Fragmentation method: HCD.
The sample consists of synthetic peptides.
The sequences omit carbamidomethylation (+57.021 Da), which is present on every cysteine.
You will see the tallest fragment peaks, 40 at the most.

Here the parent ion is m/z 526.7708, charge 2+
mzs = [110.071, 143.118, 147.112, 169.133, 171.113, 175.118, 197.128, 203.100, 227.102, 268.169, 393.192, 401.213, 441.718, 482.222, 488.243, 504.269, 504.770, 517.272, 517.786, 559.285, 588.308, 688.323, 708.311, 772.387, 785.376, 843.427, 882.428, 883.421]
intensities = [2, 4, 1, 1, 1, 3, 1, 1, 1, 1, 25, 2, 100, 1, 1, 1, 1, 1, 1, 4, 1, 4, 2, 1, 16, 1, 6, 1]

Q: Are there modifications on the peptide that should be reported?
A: No modifications to list.

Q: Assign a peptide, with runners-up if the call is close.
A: AVPPEASPER
Est. probability: 99%

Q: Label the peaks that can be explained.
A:
a(2): 143.12
int VP-28: 169.13
b(2): 171.11
y(1): 175.12
int VP: 197.13
int PE: 227.10
y(7)(2+): 393.19
y(3): 401.21
y(8)(2+): 441.72
int PPEAS: 482.22
y(4): 488.24
y(5): 559.29
y(6): 688.32
y(7): 785.38
y(8): 882.43